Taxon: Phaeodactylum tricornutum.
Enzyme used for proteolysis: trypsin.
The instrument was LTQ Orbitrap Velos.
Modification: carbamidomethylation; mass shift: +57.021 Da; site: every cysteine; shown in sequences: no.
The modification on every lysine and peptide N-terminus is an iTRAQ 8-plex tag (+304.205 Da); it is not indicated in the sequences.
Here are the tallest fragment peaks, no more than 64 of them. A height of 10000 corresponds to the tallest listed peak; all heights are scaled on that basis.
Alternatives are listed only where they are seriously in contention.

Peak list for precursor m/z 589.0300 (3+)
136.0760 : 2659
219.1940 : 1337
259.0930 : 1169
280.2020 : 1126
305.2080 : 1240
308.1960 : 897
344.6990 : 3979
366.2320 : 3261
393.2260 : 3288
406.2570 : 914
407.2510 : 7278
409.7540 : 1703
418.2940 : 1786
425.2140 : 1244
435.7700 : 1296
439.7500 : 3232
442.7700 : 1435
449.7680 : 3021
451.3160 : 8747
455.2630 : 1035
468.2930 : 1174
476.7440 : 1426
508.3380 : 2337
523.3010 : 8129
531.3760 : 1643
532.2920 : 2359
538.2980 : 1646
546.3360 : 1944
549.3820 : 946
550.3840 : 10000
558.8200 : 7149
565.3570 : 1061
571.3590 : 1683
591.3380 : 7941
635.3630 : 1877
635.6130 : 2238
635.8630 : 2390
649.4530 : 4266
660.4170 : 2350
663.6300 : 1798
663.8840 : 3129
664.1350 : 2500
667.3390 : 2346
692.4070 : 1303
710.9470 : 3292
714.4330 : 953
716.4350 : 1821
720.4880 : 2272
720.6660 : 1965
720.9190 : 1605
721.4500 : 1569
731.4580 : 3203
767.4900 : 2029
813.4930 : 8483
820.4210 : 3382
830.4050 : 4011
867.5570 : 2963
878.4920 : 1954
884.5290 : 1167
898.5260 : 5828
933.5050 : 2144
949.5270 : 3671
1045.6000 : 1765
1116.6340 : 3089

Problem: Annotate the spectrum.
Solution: y1 +K = 451.32, y2 +V = 550.38, y3 +V = 649.45, y4 +A = 720.49, y5 +F = 867.56, b1 +T = 406.26, b3 +GQ = 591.34, b6 +PPI = 898.53, b7 +F = 1045.60, b8 +A = 1116.63, internal PPI = 308.20, internal PPIF = 455.26

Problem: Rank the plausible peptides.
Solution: TGQPPIFAVVK
Probability correct: 0.99

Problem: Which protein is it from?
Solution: CSC1/OSCA1-like cytosolic domain-containing protein (PHATRDRAFT_43746, B7FTB6), residues 930 to 940.

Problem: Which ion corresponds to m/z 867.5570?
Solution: m/z 867.5570 represents y5, namely the last 5 residues (FAVVK), charge 1+.

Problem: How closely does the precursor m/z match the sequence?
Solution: The error is -4.4 ppm, given a calculated m/z of 589.0326.